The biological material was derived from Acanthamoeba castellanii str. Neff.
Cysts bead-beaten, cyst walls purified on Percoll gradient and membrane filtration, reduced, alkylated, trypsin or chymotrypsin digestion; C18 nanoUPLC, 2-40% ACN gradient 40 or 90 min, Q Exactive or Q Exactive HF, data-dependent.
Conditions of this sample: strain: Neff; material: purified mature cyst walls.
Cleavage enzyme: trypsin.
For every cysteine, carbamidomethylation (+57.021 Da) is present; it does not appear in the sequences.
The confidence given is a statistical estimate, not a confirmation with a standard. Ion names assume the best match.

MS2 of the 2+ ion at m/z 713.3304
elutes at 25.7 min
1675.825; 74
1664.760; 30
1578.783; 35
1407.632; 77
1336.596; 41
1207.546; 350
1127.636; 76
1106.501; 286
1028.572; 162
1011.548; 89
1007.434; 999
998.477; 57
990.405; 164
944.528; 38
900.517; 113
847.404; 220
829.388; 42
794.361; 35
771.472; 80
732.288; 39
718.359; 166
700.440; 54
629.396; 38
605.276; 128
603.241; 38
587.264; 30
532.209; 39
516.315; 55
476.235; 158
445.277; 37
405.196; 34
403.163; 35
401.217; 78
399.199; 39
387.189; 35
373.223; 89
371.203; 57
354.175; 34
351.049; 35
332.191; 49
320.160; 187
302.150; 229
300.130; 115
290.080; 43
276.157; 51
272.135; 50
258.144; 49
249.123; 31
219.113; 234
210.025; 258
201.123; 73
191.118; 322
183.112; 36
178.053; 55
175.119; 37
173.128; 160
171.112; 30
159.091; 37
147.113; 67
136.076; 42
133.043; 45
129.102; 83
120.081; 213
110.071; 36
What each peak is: 120.081 (Imm-F), 129.102 (y1-18), 133.043 (Imm-C(cam)), 147.113 (y1), 173.128 (int(TV-28)), 183.112 (int(TV-18)), 191.118 (a2), 201.123 (int(TV)), 219.113 (b2), 249.123 (int(FT)), 258.144 (y2-18), 276.157 (y2), 290.080 (int(CE)), 302.150 (b3-18), 320.160 (b3), 387.189 (y3-18), 401.217 (b4-18), 403.163 (int(CEL)), 405.196 (y3), 476.235 (y4), 532.209 (int(CELE)), 587.264 (y5-18), 605.276 (y5), 718.359 (y6), 829.388 (y7-18), 847.404 (y7), 990.405 (y8-17), 1007.434 (y8), 1106.501 (y9), 1207.546 (y10), 1336.596 (y11-18)
Top hit: AFTVCELEAEEK
How sure: secure, 99%
Modifications: only the fixed ones
Chemical formula: C61H96N14O23S
Calculated monoisotopic mass: 1424.6493 Da
Error: -2.2 ppm
Share of listed intensity explained: 69%
Backbone bonds with an ion: 10 of 11
Protein match: Choice-of-anchor A domain-containing protein (ACA1_164810, L8GRM4)